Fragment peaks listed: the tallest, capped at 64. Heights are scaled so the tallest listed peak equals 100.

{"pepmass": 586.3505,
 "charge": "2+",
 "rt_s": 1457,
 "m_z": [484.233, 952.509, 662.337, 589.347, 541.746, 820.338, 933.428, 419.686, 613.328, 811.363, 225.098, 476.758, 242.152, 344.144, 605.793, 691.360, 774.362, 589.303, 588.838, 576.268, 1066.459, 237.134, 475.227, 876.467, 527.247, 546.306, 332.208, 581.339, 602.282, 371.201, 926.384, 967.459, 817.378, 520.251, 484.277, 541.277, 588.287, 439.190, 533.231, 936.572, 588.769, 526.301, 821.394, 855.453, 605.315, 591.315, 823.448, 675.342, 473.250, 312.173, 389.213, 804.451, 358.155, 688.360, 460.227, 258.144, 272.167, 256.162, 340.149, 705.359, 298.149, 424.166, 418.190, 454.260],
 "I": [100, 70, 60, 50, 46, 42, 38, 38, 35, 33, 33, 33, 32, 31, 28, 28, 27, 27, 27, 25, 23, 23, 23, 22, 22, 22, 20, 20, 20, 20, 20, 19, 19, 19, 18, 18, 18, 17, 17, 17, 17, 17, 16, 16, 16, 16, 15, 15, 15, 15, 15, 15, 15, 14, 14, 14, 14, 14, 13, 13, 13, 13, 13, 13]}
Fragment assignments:
371.201	y3
581.339	y5
237.134	b2
332.208	b3-H2O
Assignment: HVLQLPLSHK
Confidence: high
Modified residues: none | Formula: C54H90N16O13 | Calculated monoisotopic mass: 1170.6873 Da | Backbone bonds with an ion: 3 of 9 | Observed mass: 1170.686 Da | Order not shown by the fragments: H1-V2, L3-L5, P6-L7, S8-K10

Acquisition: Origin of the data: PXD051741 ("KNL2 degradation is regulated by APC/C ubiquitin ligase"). Source species: Arabidopsis thaliana. Proteins were proteolysed with trypsin. Instrument used: maXis.